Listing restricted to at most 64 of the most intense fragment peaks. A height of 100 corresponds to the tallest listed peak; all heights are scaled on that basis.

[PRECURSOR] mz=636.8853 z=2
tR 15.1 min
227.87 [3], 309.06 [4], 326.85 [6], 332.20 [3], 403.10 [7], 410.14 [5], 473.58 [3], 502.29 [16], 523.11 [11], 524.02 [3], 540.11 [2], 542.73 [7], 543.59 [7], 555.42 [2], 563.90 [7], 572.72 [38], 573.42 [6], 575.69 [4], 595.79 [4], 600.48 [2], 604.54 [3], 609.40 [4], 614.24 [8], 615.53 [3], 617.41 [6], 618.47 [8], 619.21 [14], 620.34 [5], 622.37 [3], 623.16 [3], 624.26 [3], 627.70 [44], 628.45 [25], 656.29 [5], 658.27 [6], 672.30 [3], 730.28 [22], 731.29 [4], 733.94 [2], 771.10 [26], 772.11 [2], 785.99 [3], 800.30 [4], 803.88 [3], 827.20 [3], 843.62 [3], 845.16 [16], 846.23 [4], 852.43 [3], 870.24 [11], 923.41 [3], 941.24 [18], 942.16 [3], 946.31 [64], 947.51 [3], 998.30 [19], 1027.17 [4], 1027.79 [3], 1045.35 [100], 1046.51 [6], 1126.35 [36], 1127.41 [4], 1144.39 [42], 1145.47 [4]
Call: KVVTDLDVAGKK
Est. probability: 99%
Calculated mass: 1271.7449 Da; Precursor error: +8.8 ppm; Explained intensity: 74%; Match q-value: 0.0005; Protein match: Phosphoglycerate kinase (pgk, A0A2T5IN96); Residues: 4-15; Precursor neutral mass: 1271.756 Da
Peak identities: 403.10 y_4+, 502.29 y_5+, 730.28 y_7+, 845.16 y_8+, 946.31 y_9+, 1045.35 y_10+, 523.11 y_10++, 1144.39 y_11+, 572.72 y_11++, 227.87 b_2+, 656.29 b_6+, 771.10 b_7+, 870.24 b_8+, 941.24 b_9+, 998.30 b_10+, 1126.35 b_11+, 827.20 y_8-H2O+, 410.14 b_4-H2O+, 923.41 b_9-H2O+, 627.70 prec-H2O++, 731.29 y_7+ isotope, 772.11 b_7+ isotope, 846.23 y_8+ isotope, 942.16 b_9+ isotope, 947.51 y_9+ isotope, 1046.51 y_10+ isotope, 1145.47 y_11+ isotope

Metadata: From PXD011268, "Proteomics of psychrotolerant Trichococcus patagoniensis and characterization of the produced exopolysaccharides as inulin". Organism of origin: Trichococcus patagoniensis. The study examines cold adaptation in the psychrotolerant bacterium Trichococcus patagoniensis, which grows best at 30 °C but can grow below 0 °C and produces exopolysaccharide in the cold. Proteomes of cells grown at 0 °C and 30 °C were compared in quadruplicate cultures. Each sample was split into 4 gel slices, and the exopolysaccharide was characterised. Protease used: trypsin. Instrument: LTQ Orbitrap (fragmentation by CID). Fragment m/z values are accurate only to about 0.5.